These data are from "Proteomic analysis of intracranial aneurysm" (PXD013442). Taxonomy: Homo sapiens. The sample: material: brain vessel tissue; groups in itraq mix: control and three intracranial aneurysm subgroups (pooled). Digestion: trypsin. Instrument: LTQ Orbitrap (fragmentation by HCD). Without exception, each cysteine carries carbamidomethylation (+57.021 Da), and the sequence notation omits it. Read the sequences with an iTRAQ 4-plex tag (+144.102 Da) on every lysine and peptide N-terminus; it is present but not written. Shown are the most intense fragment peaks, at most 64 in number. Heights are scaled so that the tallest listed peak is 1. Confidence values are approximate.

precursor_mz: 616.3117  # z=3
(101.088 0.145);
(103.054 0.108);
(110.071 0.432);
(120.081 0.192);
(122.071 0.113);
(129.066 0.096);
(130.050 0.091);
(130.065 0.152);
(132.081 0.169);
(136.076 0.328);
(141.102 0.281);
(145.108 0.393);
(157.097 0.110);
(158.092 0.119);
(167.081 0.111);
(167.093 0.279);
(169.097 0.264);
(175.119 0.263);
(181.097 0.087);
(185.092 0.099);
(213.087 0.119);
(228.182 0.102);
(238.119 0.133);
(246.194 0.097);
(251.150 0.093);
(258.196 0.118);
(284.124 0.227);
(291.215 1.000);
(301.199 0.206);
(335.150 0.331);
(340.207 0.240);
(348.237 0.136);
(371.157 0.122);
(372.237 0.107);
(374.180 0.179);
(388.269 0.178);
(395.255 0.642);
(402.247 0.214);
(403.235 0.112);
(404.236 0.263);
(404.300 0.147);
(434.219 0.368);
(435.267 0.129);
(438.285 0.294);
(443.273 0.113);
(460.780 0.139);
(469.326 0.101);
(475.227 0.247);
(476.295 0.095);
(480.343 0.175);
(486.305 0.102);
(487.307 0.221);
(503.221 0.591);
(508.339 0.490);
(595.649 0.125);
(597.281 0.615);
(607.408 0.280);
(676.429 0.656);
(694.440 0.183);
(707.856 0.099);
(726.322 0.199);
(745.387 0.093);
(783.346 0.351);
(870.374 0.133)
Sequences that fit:
#1 LHLVSPADSGEYVCR 99%
Molecular formula: C77[13C]3H127N22[15N]O25S | Monoisotopic mass: 1845.9165 Da | Mass error: -1.8 ppm | Cleavages seen: 12 of 14 | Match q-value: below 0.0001 | Organism: Homo sapiens
Marked peaks:
imm(H)	110.071
imm(Y)	136.076
intact tag	145.108
y1-NH3	158.092
y1	175.119
b1	258.196
internal PAD	284.124
y2	335.150
internal SPAD	371.157
b2	395.255
y3	434.219
a3	480.343
b3	508.339
y4	597.281
b4	607.408
b5-H2O	676.429
b5	694.440
y5	726.322
y6	783.346
y7	870.374